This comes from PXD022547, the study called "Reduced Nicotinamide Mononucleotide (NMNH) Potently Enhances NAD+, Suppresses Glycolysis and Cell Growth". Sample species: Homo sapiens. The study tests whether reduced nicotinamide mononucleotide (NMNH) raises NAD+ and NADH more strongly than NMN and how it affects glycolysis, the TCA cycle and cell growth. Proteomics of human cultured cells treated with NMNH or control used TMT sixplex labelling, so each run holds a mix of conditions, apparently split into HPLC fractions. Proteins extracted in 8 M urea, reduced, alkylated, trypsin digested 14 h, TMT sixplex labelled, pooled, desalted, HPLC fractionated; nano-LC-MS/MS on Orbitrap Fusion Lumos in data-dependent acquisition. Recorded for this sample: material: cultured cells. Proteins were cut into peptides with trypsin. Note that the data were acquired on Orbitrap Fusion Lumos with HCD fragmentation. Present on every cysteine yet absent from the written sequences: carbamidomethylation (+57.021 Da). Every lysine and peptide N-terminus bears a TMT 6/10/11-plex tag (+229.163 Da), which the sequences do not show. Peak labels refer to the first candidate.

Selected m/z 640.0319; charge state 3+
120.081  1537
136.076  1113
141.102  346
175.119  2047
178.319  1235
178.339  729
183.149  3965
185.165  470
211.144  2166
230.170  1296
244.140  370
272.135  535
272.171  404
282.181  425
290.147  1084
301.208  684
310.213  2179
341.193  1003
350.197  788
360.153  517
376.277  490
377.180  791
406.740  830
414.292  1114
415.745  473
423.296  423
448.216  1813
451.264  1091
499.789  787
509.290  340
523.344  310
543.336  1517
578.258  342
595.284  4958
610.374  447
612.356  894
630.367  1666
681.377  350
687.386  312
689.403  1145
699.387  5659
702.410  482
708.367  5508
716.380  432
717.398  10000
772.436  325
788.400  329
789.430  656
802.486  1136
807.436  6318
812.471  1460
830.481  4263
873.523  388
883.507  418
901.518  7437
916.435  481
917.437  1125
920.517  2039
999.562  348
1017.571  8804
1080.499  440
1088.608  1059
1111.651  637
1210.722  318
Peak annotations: {"717.398": "b(5)", "1017.571": "y(9)", "901.518": "b(7)", "807.436": "y(7)", "699.387": "b(5)-H2O", "708.367": "y(6)", "595.284": "y(5)", "830.481": "b(6)", "183.149": "internal-PI-CO", "310.213": "internal-PIV", "211.144": "internal-PI", "175.119": "y(1)", "920.517": "y(8)", "448.216": "y(4)", "630.367": "b(4)", "120.081": "immonium F", "543.336": "b(3)", "812.471": "b(6)-H2O", "230.170": "cleaved tag", "689.403": "a(5)", "802.486": "a(6)", "414.292": "b(2)", "290.147": "y(2)", "1088.608": "y(10)", "612.356": "b(4)-H2O", "377.180": "y(3)", "301.208": "b(1)", "789.430": "y(7)-H2O", "1111.651": "b(9)", "272.135": "y(2)-H2O", "360.153": "y(3)-NH3", "282.181": "internal-IAP", "423.296": "internal-PIVI", "883.507": "b(7)-H2O", "873.523": "a(7)", "999.562": "y(9)-H2O", "578.258": "y(5)-NH3", "509.290": "y(9)(2+)", "1210.722": "b(10)"}
Peptide call: ALESSIAPIVIFASN(deam)R (prob. 0.95)
Modified residues: deamidation on N15
Elemental formula: C84[13C]4H145N20[15N]O26
Theoretical neutral mass: 1917.0774 Da
Error: -1.8 ppm
Share of listed intensity explained: 85%
Cleavages seen: 15 of 15
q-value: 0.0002
Protein: RuvB-like 1 (RUVBL1, Q9Y265)
Protein positions: 318-333
Species: Homo sapiens